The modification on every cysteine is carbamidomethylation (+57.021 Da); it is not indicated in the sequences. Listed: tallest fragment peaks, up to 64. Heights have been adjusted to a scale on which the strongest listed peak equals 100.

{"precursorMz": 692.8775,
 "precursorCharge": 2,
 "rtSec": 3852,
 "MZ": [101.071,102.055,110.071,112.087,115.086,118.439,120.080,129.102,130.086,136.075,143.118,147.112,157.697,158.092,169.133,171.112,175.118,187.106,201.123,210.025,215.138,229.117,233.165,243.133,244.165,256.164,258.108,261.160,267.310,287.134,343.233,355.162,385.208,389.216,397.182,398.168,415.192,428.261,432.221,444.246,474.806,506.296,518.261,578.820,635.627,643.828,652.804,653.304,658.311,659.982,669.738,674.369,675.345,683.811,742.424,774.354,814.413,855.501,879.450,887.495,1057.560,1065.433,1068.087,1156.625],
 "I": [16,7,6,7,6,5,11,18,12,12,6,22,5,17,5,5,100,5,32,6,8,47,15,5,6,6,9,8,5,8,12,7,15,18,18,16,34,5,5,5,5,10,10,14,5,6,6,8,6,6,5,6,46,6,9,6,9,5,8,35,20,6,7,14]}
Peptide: VEVSDIHVYPVK
How sure: 99%
Mods: none
Calculated mass: 1383.7398 Da
Precursor error: +0.5 ppm
Cleavages seen: 7 of 11
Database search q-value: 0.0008
From protein: MOSC domain-containing protein (AXG93_4666s1320, A0A176W3I8)
Species: Marchantia polymorpha
Neutral mass: 1383.740 Da
Labelled peaks:
- immonium E, 102.055
- immonium H, 110.071
- y1-H2O, 129.102
- y1-NH3, 130.086
- immonium Y, 136.075
- y1, 147.112
- a2, 201.123
- b2, 229.117
- y3, 343.233
- y7(2+), 428.261
- y4, 506.296
- y10(2+), 578.820
- y6, 742.424
- y7, 855.501
- b8, 879.450
- y9, 1057.560
- y10, 1156.625

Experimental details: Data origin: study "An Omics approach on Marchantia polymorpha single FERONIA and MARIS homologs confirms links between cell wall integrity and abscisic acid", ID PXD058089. The sample material stems from Marchantia polymorpha. Sample details: run type: fraction series; material: thallus with rhizoids; pooled conditions: Tak-1, Tak-2, Mpfer-1, Mpmri-1; extract: strong cation exchange fractionation; fraction: SCX fraction 7. Enzymatic digestion was performed using trypsin. Instrument used: Q Exactive Plus. Fragmentation used: HCD.